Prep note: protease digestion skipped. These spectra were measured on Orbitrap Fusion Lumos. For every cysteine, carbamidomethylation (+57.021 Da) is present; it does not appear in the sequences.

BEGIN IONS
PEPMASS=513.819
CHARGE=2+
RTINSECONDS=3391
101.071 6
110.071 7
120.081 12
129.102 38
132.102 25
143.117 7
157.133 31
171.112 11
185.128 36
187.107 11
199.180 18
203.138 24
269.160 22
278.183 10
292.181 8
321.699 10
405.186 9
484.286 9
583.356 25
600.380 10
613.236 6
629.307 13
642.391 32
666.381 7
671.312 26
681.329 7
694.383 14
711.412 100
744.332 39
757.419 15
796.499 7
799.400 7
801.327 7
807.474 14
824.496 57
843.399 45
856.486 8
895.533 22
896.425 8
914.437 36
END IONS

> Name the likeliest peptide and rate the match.
KLQNVQIAL
Match confidence: 0.99
Could also be: n/a

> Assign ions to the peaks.
y1+: 132.10
y2+: 203.14
b4+: 484.29
b5+: 583.36
b5++: 292.18
b6+: 711.41
b7+: 824.50
b8+: 895.53
y2-H2O+: 185.13
b6-NH3+: 694.38
b7-NH3+: 807.47
a7+: 796.50
imm Q: 101.07

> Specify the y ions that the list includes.
y1 and y2.